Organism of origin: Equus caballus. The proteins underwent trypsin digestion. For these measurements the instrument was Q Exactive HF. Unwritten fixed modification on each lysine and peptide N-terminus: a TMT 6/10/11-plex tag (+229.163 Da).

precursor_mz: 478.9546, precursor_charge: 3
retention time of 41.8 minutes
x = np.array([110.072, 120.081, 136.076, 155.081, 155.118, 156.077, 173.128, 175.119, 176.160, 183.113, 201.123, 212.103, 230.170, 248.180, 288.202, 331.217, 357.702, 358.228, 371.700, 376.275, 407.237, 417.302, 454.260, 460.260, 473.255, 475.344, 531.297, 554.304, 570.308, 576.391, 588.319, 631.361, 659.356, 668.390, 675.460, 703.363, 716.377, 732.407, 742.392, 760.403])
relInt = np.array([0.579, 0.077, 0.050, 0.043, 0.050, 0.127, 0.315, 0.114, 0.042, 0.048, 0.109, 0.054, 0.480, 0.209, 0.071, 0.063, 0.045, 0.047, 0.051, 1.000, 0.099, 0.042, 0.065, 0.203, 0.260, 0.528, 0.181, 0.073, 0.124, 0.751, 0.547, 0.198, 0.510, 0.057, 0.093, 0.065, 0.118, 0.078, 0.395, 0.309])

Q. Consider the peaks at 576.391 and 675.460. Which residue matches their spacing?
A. Subtraction gives 99.069, which matches the residue mass of valine (V) (99.068).

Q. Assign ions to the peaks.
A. 173.128 (internal TV-CO), 183.113 (internal TV-H2O), 201.123 (internal TV), 230.170 (intact tag), 331.217 (b1), 376.275 (y1), 460.260 (b2), 475.344 (y2), 531.297 (b3), 570.308 (b4-H2O), 576.391 (y3), 588.319 (b4), 631.361 (a5), 659.356 (b5), 675.460 (y4), 732.407 (a6), 742.392 (b6-H2O), 760.403 (b6)

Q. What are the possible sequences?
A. TEAGATVTVK
Estimated probability: 99%

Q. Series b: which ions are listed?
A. b1, b2, b3, b4, b5 and b6.

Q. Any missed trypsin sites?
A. No site was missed.

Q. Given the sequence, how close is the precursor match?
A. The calculated m/z is 478.9571, so the error is -5.3 ppm.